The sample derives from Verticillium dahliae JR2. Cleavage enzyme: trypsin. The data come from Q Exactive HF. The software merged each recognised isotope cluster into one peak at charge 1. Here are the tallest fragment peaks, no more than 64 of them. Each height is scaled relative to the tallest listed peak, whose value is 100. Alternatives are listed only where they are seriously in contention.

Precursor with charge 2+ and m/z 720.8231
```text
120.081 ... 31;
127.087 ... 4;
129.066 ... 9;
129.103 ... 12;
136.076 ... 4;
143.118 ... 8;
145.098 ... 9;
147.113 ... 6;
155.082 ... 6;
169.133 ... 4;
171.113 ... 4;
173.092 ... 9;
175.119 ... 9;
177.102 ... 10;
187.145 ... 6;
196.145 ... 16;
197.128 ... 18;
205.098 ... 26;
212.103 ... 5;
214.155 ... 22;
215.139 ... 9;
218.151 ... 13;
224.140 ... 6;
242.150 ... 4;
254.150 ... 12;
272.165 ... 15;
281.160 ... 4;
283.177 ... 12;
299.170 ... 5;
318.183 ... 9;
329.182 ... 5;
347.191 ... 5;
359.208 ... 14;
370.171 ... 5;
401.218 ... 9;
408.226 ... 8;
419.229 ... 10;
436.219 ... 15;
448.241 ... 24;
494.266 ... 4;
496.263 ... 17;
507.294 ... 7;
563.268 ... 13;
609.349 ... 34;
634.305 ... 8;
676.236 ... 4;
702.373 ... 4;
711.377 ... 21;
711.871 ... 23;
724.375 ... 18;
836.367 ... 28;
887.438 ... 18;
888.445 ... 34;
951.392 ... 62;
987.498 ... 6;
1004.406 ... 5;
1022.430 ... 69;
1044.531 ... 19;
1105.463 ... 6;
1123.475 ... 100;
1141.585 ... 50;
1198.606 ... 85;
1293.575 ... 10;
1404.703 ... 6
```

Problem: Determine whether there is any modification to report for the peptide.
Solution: Modifications to report: none.

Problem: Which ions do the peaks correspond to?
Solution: 147.113 y1 | 218.151 y2 | 347.191 y3 | 448.241 y4 | 563.268 y5 | 634.305 y6 | 836.367 y8 | 951.392 y9 | 1022.430 y10 | 1123.475 y11 | 1293.575 y13 | 205.098 b2 | 318.183 b3 | 419.229 b4 | 129.103 y1-H2O | 329.182 y3-H2O | 1105.463 y11-H2O | 401.218 b4-H2O | 177.102 a2 | 143.118 internal-GI-CO | 145.098 internal-TA-CO | 155.082 internal-TA-H2O | 171.113 internal-GI | 173.092 internal-TA | 187.145 internal-IT-CO | 197.128 internal-IT-H2O | 215.139 internal-IT | 120.081 immonium F

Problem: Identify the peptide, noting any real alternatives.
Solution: FGITADDSADTEAK, 90%

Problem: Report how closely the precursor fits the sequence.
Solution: The calculated value is m/z 720.8281, and the resulting error is -6.9 ppm.